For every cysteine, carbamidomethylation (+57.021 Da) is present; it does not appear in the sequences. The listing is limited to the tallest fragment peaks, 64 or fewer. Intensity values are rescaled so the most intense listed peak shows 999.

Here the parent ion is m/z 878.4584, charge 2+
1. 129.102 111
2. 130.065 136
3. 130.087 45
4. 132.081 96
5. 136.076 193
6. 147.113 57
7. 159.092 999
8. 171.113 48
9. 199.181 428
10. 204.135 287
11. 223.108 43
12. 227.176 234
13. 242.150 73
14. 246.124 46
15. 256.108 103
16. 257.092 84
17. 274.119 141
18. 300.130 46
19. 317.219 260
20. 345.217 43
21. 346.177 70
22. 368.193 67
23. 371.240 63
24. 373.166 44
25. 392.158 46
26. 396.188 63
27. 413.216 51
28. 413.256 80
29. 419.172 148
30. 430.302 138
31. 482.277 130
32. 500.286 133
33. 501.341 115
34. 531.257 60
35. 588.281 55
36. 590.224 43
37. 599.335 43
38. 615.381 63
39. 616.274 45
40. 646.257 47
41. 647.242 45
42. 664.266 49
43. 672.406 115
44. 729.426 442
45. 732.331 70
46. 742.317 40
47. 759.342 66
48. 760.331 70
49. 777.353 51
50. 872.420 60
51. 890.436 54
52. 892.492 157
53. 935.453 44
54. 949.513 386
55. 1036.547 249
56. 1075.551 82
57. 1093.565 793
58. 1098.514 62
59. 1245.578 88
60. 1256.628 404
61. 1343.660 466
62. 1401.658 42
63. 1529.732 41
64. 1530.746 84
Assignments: 147.113: y1; 204.135: y2; 317.219: y3; 430.302: y4; 501.341: y5; 615.381: y6; 672.406: y7; 729.426: y8; 892.492: y9; 949.513: y10; 1036.547: y11; 1093.565: y12; 1256.628: y13; 1343.660: y14; 1529.732: y15; 227.176: b2; 413.256: b3; 500.286: b4; 129.102: y1-H2O; 130.087: y1-NH3; 1075.551: y12-H2O; 482.277: b4-H2O; 199.181: a2; 246.124: internal WS-CO; 256.108: internal WS-H2O; 274.119: internal WS; 300.130: internal GGNA; 392.158: internal YGGN; 136.076: Imm-Y; 159.092: Imm-W
Peptide matches:
1. LIWSYGSGYGGNALLGK - 99%
Modified residues: none
Molecular formula: C82H122N20O23
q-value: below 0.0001
Residues whose order the peaks leave open: none
Probable second peptide in the scan: IGAETFVGGVASSDVFYDEKETWK [z=3] - 171.113: b2; 242.150: b3; 935.453: y7; 1098.514: y8; 1245.578: y9

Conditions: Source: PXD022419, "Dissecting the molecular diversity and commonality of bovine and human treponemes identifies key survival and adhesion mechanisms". Recorded for this sample: organism: Treponema phagedenis; material: cell pellet. Digestion was done with trypsin. Instrument: Q Exactive.